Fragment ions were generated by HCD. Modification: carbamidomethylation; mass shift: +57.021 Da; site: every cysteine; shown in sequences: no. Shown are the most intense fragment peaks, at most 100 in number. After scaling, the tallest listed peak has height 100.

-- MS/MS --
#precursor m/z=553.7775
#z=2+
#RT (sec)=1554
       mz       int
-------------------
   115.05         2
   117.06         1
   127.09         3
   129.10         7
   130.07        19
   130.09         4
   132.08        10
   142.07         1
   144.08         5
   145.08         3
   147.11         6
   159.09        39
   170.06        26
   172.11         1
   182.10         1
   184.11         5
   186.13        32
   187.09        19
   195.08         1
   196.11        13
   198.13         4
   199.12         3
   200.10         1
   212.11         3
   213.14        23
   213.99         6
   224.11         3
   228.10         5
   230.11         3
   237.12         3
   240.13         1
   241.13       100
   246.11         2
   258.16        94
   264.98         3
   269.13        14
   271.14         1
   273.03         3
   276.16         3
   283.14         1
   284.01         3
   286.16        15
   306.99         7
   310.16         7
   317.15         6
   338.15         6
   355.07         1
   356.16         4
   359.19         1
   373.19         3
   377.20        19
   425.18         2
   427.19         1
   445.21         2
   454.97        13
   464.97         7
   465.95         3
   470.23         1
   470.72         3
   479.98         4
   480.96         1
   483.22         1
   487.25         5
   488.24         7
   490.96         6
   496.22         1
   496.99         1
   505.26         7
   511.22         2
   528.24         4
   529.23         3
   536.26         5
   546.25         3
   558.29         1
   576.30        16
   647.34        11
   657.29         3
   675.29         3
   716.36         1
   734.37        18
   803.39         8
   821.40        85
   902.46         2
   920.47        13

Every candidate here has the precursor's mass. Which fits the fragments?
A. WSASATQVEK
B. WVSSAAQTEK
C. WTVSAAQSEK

(B)

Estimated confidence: high, 99%
Assigned peaks:
ion	m/z
y1-H2O	129.10
y1-NH3	130.09
y1	147.11
imm. W	159.09
int AQ	200.10
int QT-H2O	212.11
int SSA-H2O	228.10
int QT	230.11
int SSA	246.11
a2	258.16
int AAQ	271.14
y2	276.16
b2	286.16
int SSAA	317.15
y3-H2O	359.19
b3	373.19
y3	377.20
y4-H2O	487.25
y4-NH3	488.24
y4	505.26
y5-H2O	558.29
y5	576.30
y6	647.34
y7-H2O	716.36
y7	734.37
y8-H2O	803.39
y8	821.40
y9-H2O	902.46
y9	920.47